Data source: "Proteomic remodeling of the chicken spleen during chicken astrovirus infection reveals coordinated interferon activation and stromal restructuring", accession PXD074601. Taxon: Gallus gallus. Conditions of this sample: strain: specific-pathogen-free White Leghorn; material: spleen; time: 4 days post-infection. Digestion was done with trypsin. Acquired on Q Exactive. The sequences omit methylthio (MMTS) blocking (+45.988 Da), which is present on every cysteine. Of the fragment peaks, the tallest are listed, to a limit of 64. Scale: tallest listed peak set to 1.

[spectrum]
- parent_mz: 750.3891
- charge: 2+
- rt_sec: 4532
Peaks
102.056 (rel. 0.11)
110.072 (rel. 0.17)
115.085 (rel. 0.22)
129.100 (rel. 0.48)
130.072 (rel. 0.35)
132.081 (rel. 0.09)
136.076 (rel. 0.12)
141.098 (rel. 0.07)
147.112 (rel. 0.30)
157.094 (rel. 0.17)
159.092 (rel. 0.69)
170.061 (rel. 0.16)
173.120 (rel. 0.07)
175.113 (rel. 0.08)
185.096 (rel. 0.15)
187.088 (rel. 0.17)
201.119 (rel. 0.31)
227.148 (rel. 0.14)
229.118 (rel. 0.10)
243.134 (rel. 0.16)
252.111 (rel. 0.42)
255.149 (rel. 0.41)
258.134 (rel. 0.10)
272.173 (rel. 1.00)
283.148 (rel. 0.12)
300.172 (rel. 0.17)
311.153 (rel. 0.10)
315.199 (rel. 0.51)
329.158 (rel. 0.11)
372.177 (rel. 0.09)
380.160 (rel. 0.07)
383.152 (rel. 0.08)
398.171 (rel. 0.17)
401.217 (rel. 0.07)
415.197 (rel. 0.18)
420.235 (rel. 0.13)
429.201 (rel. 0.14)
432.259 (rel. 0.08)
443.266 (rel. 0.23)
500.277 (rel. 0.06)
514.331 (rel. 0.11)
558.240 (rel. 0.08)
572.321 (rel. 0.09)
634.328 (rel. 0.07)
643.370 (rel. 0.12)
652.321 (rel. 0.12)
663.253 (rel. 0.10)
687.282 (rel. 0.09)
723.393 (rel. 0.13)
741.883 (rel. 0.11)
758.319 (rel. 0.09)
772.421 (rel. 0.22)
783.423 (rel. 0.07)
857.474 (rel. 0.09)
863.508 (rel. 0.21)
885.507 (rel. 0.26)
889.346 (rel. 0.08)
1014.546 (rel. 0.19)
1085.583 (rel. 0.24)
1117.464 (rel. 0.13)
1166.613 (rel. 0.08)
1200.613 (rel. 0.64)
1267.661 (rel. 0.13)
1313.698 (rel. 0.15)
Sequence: WLDAELEEAKPAK
How sure: 99%
Mods: none | Formula: C68H106N16O22 | Calculated monoisotopic mass: 1498.7668 Da | Precursor error: -2.1 ppm | Matched intensity: 46% | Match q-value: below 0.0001 | Neutral mass: 1498.764 Da | Order not fixed by the main ion series: A9-K10, P11-A12
Peak annotations: 272.173 = a2+, 159.092 = imm W, 1200.613 = y11+, 315.199 = y3+, 147.112 = y1+, 885.507 = y8+, 1085.583 = y10+, 772.421 = y7+, 1014.546 = y9+, 415.197 = b3+, 300.172 = b2+, 243.134 = int EL, 1313.698 = y12+, 429.201 = int LDAE, 643.370 = y6+, 514.331 = y5+, 741.883 = parent-NH3++, 102.056 = imm E, 229.118 = int LD, 372.177 = int ELE